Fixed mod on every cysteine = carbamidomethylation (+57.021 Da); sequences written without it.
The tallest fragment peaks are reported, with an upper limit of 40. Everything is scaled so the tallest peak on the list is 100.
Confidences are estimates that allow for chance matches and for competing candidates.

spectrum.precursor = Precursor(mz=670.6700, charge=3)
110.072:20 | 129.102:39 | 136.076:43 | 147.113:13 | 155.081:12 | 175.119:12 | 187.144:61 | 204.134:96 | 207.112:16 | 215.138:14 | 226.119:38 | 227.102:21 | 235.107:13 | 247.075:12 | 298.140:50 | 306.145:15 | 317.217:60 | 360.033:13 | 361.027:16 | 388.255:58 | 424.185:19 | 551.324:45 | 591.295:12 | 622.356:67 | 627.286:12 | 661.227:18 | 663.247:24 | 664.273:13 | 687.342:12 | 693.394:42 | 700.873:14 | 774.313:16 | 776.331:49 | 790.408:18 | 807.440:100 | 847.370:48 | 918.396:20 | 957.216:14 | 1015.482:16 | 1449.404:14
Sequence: M(ox)SMPEALAAATINAAYALGK - 0.50; else MSM(ox)PEALAAATINAAYALGK - 0.45
Protein match: Probable imidazolonepropionase (AMDHD1, Q96NU7); Protein's organism: Homo sapiens; Precursor neutral mass: 2008.988 Da
Ion assignments for the first candidate:
807.440,y(8)
204.134,y(2)
622.356,y(6)
187.144,internal TI-CO
317.217,y(3)
388.255,y(4)
298.140,internal PEA
776.331,b(7)
847.370,b(8)
551.324,y(5)
136.076,immonium Y
693.394,y(7)
129.102,y(1)-H2O
663.247,b(6)
227.102,internal PE
790.408,y(8)-NH3
207.112,internal AY-CO
306.145,internal AAY
215.138,internal TI
235.107,internal AY
147.113,y(1)

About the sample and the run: Taxon: Homo sapiens. The sample was digested using trypsin. Frag. method: HCD.